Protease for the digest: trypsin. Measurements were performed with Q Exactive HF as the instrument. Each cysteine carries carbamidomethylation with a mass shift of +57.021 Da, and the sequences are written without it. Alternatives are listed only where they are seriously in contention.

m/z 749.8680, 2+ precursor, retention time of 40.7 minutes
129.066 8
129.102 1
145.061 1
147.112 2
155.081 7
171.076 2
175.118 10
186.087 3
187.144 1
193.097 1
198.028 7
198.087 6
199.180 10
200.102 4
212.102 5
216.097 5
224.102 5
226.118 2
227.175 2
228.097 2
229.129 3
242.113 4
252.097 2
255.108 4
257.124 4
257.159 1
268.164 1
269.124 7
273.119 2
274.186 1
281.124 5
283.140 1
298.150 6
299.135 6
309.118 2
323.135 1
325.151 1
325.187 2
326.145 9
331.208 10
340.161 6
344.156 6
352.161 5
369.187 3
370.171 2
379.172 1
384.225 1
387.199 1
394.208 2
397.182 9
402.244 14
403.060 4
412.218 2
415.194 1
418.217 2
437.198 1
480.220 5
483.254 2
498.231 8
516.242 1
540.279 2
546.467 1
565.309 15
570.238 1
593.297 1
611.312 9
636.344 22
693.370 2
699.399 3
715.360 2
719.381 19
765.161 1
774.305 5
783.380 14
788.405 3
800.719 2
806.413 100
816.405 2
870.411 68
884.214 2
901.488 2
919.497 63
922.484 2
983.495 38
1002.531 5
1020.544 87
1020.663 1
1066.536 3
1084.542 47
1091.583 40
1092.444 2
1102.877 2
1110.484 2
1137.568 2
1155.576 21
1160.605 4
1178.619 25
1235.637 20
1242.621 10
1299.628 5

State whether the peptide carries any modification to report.
Yes, modified as follows: oxidation on M10.

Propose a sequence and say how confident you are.
AGAGSATLSM[Oxidation]AYAGVR
P(correct): 99%

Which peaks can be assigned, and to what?
- y1, 175.118
- y2, 274.186
- y3, 331.208
- y4, 402.244
- y5, 565.309
- y6, 636.344
- y7, 783.380
- y8, 870.411
- y9, 983.495
- y10, 1084.542
- y11, 1155.576
- y12, 1242.621
- y13, 1299.628
- b2, 129.066
- b3, 200.102
- b4, 257.124
- b5, 344.156
- b6, 415.194
- b7, 516.242
- y2-NH3, 257.159
- y7-CH4SO, 719.381
- y8-CH4SO, 806.413
- y9-CH4SO, 919.497
- y10-CH4SO, 1020.544
- y10-H2O, 1066.536
- y11-CH4SO, 1091.583
- y11-H2O, 1137.568
- y12-CH4SO, 1178.619
- y13-CH4SO, 1235.637
- b5-H2O, 326.145
- b6-H2O, 397.182
- b7-H2O, 498.231
- b8-H2O, 611.312
- a4, 229.129
- a6, 387.199
- internal GAG, 186.087
- internal AGS-H2O, 198.087
- internal AGS, 216.097
- internal GAGS, 273.119

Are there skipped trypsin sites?
None present.

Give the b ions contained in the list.
b2, b3, b4, b5, b6 and b7.